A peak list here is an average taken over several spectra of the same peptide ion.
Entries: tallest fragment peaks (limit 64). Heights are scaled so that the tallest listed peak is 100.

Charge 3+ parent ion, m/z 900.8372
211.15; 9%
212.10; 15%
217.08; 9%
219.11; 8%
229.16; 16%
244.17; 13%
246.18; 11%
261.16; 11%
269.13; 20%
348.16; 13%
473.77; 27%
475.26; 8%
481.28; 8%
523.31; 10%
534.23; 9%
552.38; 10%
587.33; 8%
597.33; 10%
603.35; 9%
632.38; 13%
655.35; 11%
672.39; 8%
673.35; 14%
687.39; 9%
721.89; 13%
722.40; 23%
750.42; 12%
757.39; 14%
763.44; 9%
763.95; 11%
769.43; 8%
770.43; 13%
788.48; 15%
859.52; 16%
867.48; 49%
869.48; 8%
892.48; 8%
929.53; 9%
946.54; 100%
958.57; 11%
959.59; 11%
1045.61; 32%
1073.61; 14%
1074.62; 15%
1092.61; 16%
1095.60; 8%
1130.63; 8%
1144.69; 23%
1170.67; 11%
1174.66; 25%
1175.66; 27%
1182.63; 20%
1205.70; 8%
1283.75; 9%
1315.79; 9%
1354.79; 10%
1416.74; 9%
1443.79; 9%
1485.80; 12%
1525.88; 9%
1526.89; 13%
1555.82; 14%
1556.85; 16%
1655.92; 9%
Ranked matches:
  KYINIGVAVDTPN(+0.98)GLVVPVFKDVNK [0.99]
Formula: C125H202N30O36; Matched intensity: 52%; Bonds covered: 14 of 24; From protein: Dihydrolipoyllysine-residue acetyltransferase component of pyruvate dehydrogenase complex (aceF, P06959); Residues: 492-516; Species: Escherichia coli
Fragment annotation: internal DT = 217.08, y2 = 261.16, y8++ = 473.77, y4 = 475.26, y9++ = 523.31, internal PVFKD = 587.33, y5 = 603.35, b5 = 632.38, b14++ = 722.40, y6 = 750.42, y14++ = 763.95, b7 = 788.48, b8 = 859.52, b17-NH3++ = 869.48, y8-NH3 = 929.53, y8 = 946.54, b9 = 958.57, b9 isotope = 959.59, y9 = 1045.61, b10 = 1073.61, b10 isotope = 1074.62, y10 = 1144.69, b11 = 1174.66, b11 isotope = 1175.66, y14 = 1526.89, b15 = 1556.85, b16 = 1655.92

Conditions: The biological source of the sample is Escherichia coli. Ion dissociation was performed by HCD.